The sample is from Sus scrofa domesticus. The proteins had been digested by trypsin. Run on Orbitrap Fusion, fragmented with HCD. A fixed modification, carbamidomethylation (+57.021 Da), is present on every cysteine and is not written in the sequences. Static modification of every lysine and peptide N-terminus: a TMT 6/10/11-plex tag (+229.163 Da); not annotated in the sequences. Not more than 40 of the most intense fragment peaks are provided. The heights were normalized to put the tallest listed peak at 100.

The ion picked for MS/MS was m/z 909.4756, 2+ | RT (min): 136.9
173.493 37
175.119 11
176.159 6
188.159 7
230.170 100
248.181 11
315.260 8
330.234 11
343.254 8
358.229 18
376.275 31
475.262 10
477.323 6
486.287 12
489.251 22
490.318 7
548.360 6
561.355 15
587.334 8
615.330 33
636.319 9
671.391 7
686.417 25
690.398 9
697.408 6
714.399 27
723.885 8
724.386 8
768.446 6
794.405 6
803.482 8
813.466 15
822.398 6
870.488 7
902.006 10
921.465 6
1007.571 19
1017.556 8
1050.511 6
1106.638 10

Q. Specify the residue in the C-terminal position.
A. Lysine, K.

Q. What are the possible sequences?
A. GSDFWVEAGYTK
Estimated confidence: 99%

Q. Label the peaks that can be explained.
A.
intact tag: 230.17
y1+: 376.28
y2+: 477.32
b3+: 489.25
b4+: 636.32
y4+: 697.41
y5+: 768.45
a5+: 794.41
b5+: 822.40
b6+: 921.47
b7+: 1050.51

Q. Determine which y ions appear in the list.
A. y1, y2, y4 and y5.

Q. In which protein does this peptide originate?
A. Titin (A0A480SN35), residues 23363 to 23374; the same sequence is also encoded elsewhere (other genes: 18).

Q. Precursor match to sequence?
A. theoretical_mz=909.4773; error=-1.9 ppm.